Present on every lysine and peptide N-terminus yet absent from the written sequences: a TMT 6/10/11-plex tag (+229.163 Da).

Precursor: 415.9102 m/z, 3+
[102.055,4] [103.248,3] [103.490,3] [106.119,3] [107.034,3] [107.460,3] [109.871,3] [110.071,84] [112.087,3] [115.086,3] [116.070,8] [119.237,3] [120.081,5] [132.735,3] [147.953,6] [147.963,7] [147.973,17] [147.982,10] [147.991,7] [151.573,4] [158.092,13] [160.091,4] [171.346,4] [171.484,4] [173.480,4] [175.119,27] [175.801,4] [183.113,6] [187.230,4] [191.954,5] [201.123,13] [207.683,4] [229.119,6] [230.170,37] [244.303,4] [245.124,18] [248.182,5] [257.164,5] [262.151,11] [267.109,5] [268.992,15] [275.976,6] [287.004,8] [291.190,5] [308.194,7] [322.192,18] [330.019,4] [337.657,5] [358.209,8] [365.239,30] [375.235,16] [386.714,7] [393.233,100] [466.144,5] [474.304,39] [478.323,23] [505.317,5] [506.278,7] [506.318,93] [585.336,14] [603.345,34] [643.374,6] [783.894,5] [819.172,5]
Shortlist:
1) YLHEVLSR (confidence 99%)
Modifications: only the fixed ones
Matched intensity: 74%
Cleavages seen: 7 of 7
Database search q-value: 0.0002
Protein match: DNA-directed RNA polymerase subunit (POLR1A, A0A8C0MQB4)
Position in protein: 1023-1030
Protein's organism: Canis lupus
Neutral mass: 1244.709 Da
Order not shown by the fragments: none
Matched peaks: 102.055 [imm. E], 110.071 [imm. H], 112.087 [imm. R-17], 158.092 [y1-17], 175.119 [y1], 183.113 [internal LS-18], 201.123 [internal LS], 229.119 [internal EV], 230.170 [whole tag], 245.124 [y2-17], 262.151 [y2], 267.109 [internal HE], 322.192 [b3^2], 358.209 [y3-17], 365.239 [a1], 375.235 [y3], 386.714 [b4^2], 393.233 [b1], 474.304 [y4], 478.323 [a2], 506.318 [b2], 585.336 [y5-18], 603.345 [y5], 643.374 [b3]

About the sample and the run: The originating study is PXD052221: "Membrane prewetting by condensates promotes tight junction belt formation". Sample from Canis lupus familiaris. Sample details: strain: MDCK-II. The protease here was trypsin. Instrument | Orbitrap Fusion Lumos.